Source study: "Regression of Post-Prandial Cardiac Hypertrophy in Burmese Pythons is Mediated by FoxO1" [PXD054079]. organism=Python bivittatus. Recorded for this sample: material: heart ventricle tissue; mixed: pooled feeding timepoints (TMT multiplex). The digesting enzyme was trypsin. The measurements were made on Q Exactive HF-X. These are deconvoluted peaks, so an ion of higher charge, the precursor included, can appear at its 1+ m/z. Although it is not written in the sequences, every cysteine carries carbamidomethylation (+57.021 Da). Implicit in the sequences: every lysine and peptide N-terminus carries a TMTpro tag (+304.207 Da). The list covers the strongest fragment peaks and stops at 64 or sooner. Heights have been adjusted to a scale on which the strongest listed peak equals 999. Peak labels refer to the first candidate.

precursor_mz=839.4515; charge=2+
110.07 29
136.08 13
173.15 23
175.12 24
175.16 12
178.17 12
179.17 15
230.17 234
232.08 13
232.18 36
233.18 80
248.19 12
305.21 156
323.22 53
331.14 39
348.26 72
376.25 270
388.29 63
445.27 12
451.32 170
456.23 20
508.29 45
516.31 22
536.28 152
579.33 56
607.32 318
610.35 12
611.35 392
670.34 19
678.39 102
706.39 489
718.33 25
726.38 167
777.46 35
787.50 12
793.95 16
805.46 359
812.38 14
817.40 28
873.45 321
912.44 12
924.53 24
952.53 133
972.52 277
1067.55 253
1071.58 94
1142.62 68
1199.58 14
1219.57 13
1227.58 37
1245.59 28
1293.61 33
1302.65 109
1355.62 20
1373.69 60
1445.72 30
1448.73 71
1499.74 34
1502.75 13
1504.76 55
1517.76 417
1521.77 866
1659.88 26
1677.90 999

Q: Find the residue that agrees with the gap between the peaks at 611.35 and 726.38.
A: Peak-to-peak difference 115.03; matches aspartate (D), residue mass 115.03.

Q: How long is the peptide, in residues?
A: 9 amino acid residues.

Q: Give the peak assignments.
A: p (1677.90) | b4 (706.39) | y2 (611.35) | b5 (805.46) | y4 (873.45) | b3 (607.32) | y5 (972.52) | b1 (376.25) | b7 (1067.55) | y1 (451.32) | y3 (726.38) | intact tag (305.21) | b2 (536.28) | b6 (952.53) | y8 (1302.65) | a4 (678.39) | y6 (1071.58) | a1 (348.26) | y7 (1142.62) | a3 (579.33) | a2 (508.29) | int. CAV (331.14) | b8 (1227.58) | a5 (777.46) | a6 (924.53) | a8 (1199.58) | int. CA (232.08)

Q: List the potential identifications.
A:
1) ACAVVFDCK (99%)

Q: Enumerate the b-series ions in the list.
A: b1, b2, b3, b4, b5, b6, b7 and b8.

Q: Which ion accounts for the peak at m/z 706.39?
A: m/z: 706.39 | Ion: b4 | Description: the first 4 residues (ACAV), charge 1+